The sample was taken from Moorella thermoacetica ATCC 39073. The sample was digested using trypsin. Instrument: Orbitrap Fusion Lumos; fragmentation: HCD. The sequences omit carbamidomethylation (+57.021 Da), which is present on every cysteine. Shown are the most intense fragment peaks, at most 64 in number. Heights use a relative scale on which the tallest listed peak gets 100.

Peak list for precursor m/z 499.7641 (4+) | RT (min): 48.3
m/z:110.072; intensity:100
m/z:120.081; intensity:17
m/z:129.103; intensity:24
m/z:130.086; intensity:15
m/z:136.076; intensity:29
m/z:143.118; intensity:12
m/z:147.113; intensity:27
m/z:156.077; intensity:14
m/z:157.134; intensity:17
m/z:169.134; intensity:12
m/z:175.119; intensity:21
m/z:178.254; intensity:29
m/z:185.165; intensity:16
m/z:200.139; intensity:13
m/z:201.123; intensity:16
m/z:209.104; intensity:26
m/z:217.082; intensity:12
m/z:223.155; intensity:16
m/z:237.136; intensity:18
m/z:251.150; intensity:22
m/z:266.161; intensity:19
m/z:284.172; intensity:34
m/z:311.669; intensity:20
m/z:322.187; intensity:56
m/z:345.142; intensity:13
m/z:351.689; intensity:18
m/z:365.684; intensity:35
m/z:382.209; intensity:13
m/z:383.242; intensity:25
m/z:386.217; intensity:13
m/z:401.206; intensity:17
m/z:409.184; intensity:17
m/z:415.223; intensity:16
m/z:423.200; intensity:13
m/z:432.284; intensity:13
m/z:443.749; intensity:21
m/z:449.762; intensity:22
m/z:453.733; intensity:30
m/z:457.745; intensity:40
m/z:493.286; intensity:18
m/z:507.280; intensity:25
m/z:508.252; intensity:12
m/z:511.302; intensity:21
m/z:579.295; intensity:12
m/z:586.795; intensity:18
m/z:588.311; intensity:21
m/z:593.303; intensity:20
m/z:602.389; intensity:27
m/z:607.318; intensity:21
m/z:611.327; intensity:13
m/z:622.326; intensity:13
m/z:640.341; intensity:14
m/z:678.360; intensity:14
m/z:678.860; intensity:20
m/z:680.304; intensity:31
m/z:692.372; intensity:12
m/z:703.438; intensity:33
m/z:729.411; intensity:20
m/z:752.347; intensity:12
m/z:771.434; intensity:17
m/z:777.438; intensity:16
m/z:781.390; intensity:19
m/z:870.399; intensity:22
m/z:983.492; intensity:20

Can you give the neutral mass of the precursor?
(m/z − 1.00728) × 4 = 1995.027 Da.

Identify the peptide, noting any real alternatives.
1. LAHLGDLGHVLN[Deamidated]DEQVHK [probable]

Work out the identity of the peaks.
[(110.072, "imm H"), (322.187, "b3"), (457.745, "b9^2"), (284.172, "y2"), (453.733, "y16^4"), (147.113, "y1"), (507.280, "b10^2"), (383.242, "y3"), (129.103, "y1-H2O"), (870.399, "y7"), (511.302, "y4"), (607.318, "b6"), (311.669, "y5-H2O^2"), (983.492, "y8"), (678.860, "b13^2"), (781.390, "y14^2"), (266.161, "y2-H2O"), (493.286, "y4-H2O"), (157.134, "a2"), (777.438, "b8"), (130.086, "y1-NH3"), (640.341, "y5"), (622.326, "y5-H2O"), (423.200, "int. HLGD")]